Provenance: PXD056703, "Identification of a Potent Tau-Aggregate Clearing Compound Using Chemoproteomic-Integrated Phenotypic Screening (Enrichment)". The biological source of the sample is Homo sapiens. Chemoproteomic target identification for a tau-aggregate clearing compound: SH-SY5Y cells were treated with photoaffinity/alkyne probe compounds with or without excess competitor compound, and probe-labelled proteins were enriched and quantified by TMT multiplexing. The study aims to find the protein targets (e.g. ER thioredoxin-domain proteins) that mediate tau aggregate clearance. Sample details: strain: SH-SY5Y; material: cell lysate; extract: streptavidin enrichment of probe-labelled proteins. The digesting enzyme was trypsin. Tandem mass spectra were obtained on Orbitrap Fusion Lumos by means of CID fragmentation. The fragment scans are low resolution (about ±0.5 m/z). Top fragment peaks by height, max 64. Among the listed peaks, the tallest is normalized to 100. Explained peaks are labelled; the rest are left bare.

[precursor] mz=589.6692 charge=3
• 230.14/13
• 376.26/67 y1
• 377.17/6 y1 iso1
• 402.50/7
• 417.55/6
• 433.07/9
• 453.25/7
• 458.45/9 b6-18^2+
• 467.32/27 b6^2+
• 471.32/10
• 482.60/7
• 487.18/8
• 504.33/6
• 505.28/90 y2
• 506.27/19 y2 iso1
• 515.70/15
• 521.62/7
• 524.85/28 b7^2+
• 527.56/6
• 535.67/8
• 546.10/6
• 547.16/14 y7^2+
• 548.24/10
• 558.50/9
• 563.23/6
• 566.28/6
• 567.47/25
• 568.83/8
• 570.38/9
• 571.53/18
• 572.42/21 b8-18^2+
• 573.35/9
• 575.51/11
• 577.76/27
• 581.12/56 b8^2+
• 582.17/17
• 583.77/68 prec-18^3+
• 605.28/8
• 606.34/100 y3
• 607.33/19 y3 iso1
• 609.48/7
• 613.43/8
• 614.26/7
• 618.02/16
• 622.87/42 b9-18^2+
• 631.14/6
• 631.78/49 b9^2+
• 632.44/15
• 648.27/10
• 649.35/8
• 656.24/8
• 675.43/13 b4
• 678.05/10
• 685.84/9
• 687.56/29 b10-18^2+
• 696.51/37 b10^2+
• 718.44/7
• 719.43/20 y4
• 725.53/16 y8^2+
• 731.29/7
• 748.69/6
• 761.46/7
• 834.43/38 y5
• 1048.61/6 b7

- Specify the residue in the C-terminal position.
  K (lysine).

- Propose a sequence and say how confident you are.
  GFLK(tmt)EEDLTEK(tmt) - 0.99

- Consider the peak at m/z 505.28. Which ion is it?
  The ion observed at m/z 505.28 is y2. It represents the last 2 residues (EK), charge 1+.